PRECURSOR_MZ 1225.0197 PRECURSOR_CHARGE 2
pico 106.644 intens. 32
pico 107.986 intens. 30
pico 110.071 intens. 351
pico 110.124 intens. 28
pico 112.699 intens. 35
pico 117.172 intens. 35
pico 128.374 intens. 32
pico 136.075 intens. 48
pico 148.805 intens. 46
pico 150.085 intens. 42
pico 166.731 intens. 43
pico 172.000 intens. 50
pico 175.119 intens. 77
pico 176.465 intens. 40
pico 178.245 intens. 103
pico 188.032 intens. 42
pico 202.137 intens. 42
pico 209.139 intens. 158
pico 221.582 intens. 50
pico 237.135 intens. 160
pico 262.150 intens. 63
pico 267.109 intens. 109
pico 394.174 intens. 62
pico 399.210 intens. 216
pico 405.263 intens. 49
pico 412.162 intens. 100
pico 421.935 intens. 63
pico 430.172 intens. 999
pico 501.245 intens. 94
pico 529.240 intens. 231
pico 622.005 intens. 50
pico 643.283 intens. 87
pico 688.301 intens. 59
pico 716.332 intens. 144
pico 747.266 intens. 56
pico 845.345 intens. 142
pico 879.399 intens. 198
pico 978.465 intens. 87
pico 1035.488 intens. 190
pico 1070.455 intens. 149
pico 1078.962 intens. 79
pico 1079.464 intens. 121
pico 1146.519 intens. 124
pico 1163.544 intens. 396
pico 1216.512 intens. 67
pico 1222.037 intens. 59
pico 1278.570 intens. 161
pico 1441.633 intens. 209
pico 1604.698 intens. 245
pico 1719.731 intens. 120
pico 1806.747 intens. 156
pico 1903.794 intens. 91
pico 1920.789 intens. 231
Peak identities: 175.119 -> y1 +R | 262.150 -> y2 +S | 399.210 -> y3 +H | 716.332 -> y6 +STE | 879.399 -> y7 +Y | 978.465 -> y8 +V | 1035.488 -> y9 +G | 1163.544 -> y10 +Q | 1278.570 -> y11 +D | 1441.633 -> y12 +Y | 1604.698 -> y13 +Y | 1719.731 -> y14 +D | 1806.747 -> y15 +S | 1920.789 -> y16 +N | 1078.962 -> y18++ +HV | 430.172 -> b3 +YEH | 529.240 -> b4 +V | 643.283 -> b5 +N | 845.345 -> b7 +SD | 1146.519 -> y10-NH3 | 1070.455 -> y18-NH3++ | 412.162 -> b3-H2O | 501.245 -> a4 | 1216.512 -> p-NH3++ | 209.139 -> int HV-CO | 237.135 -> int HV | 267.109 -> int EH | 110.071 -> immonium H | 136.075 -> immonium Y | 1079.464 -> y18++ iso1
Putative peptide: YEHVNSDYYDQGVYSTEHSR (secure)
Formula: C106H145N29O39 | Monoisotopic mass: 2448.0254 Da

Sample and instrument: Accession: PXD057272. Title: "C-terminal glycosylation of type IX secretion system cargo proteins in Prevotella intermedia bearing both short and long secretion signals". The biological source of the sample is Prevotella intermedia ATCC 25611 = DSM 20706. Conditions of this sample: strain: ATCC 25611; medium: brain-heart infusion and tryptic soy broth with hemin, vitamin K and cysteine; time: 24 h growth. The digesting enzyme was trypsin. Instrument for these spectra: Orbitrap Fusion Lumos.